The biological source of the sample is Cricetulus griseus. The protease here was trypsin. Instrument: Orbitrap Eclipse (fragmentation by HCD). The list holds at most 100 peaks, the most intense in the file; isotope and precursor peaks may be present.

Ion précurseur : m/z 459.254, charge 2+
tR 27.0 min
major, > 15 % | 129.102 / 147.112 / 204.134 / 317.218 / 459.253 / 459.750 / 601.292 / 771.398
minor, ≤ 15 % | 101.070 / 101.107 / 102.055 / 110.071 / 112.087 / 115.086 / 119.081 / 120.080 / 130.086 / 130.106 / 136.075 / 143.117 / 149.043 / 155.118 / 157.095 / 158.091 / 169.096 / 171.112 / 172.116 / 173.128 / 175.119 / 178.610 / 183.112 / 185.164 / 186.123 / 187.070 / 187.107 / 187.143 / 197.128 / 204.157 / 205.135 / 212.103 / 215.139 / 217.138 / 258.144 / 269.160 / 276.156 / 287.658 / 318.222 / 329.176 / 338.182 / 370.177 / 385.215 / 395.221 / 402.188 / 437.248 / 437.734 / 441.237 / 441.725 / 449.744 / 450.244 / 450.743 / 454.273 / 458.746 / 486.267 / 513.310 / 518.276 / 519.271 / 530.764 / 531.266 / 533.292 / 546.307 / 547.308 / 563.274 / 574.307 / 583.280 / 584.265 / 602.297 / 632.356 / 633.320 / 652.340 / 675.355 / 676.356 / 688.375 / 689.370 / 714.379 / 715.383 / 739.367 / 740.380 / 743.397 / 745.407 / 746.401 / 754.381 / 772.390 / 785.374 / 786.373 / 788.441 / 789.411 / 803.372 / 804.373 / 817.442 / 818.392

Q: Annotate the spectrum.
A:
ion	m/z
y1 +K	147.112
y2 +G	204.134
y3 +L	317.218
y5 +TD	533.292
b3 +RID	385.215
b4 +T	486.267
b5 +D	601.292
b6 +L	714.379
b7 +G	771.398
y1-H2O	129.102
y1-NH3	130.086
y2-H2O	186.123
y2-NH3	187.107
y5-H2O(2+)	258.144
y7-H2O	743.397
b5-H2O	583.280
b5-NH3	584.265
p-NH3(2+)	450.743
p(2+)	459.253
internal LG-CO	143.117
internal LG	171.112
immonium K	101.107
immonium R-NH3	112.087
y1-H2O+i	130.106
y2+i	205.135
y3+i	318.222
p(2+)+i	459.750
b5+i	602.297
b6+i	715.383

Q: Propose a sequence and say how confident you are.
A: RIDTDLGK [0.99]

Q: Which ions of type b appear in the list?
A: b3, b4, b5, b6 and b7.